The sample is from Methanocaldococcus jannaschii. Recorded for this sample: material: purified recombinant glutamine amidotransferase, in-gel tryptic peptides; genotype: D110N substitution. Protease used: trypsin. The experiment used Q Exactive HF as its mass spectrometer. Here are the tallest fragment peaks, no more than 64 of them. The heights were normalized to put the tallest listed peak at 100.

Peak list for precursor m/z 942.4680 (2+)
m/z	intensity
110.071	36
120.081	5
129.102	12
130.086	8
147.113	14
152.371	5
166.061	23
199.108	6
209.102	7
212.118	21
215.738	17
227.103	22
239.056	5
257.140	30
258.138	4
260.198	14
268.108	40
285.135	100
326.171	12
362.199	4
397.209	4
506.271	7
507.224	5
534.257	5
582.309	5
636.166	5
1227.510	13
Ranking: {"FHPEVAHTEYGNEILK": "60%", "none of these": "40%"}
Measured neutral mass: 1882.921 Da
Ion assignments:
110.071	36	immonium H
120.081	5	immonium F
129.102	12	y_1-18
130.086	8	y_1-17
147.113	14	y_1
152.371	5	?
166.061	23	?
199.108	6	internal PE-28
209.102	7	internal AH
212.118	21	?
215.738	17	?
227.103	22	internal PE
239.056	5	?
257.140	30	a_2
258.138	4	?
260.198	14	y_2
268.108	40	?
285.135	100	b_2
326.171	12	internal PEV
362.199	4	?
397.209	4	internal PEVA
506.271	7	?
507.224	5	?
534.257	5	?
582.309	5	?
636.166	5	?
1227.510	13	?